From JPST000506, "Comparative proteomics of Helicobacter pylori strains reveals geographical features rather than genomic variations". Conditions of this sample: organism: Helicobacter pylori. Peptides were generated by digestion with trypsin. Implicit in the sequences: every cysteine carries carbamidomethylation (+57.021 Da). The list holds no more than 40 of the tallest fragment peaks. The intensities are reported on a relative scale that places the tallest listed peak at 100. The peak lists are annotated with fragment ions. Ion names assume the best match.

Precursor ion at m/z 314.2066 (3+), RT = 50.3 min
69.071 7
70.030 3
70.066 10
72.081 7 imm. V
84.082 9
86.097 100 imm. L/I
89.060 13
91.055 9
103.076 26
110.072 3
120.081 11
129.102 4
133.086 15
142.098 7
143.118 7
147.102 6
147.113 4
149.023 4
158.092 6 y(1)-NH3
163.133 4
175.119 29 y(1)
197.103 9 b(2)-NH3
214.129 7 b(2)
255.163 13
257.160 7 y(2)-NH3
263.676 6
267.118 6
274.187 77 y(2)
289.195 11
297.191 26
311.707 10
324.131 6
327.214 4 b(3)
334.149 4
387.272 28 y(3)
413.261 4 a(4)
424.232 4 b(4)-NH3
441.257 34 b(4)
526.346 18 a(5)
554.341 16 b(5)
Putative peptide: GRLNLIVR (99%)
Chemical formula: C41H77N15O10
Precursor error: +0.2 ppm
Bond coverage: 6 of 7
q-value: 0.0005
Order taken from the database: G1-R2